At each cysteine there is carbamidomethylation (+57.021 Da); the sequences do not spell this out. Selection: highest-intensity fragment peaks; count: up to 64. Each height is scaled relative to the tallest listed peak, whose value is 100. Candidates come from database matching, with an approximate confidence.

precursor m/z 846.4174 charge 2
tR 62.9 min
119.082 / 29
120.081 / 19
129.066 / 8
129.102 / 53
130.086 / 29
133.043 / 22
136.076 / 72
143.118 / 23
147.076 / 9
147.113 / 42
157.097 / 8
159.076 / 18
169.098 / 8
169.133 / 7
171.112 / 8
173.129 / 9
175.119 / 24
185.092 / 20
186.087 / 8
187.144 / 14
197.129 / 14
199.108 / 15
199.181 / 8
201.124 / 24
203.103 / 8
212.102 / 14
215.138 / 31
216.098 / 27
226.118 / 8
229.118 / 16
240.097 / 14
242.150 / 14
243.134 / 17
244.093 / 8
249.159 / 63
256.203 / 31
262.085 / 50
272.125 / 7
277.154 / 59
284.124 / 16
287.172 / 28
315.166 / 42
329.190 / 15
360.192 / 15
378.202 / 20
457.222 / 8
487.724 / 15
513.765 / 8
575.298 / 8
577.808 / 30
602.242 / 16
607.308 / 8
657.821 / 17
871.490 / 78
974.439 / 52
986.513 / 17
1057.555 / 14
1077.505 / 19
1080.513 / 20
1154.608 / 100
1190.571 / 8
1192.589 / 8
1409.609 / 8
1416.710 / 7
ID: YITCPADPNDTLAIK - 99%
Elemental formula: C74H118N18O25S
Matched intensity: 45%
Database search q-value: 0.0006
Annotation: {"y(1)-H2O": 129.102, "y(1)-NH3": 130.086, "imm C(cam)": 133.043, "imm Y": 136.076, "y(1)": 147.113, "a(2)": 249.159, "b(2)": 277.154, "PAD internal": 284.124, "b(3)-H2O": 360.192, "b(3)": 378.202, "y(11)++": 577.808, "y(12)++": 657.821, "y(8)": 871.490, "y(9)": 986.513, "y(10)": 1057.555, "y(11)": 1154.608}

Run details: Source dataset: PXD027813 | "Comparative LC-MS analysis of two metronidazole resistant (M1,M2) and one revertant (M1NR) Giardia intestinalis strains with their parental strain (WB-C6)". Species of origin: Giardia lamblia ATCC 50803. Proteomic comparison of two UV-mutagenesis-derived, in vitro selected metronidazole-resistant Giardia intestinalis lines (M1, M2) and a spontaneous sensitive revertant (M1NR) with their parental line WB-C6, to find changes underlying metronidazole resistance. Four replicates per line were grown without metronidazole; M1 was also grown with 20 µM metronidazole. Trophozoites grown to 80% confluence in TYI-S-33, PBS-washed pellets lysed in octyl glucopyranoside/6 M urea, reduced, alkylated, on-filter trypsin digest; label-free 150 min C18 reversed-phase gradient on Q Exactive Plus Orbitrap. Conditions of this sample: material: trophozoite cells; medium: TYI-S-33; strain: WB-C6; genotype: parental, metronidazole sensitive. The proteins had been digested by trypsin. Acquisition details: instrument Q Exactive Plus, fragmentation HCD.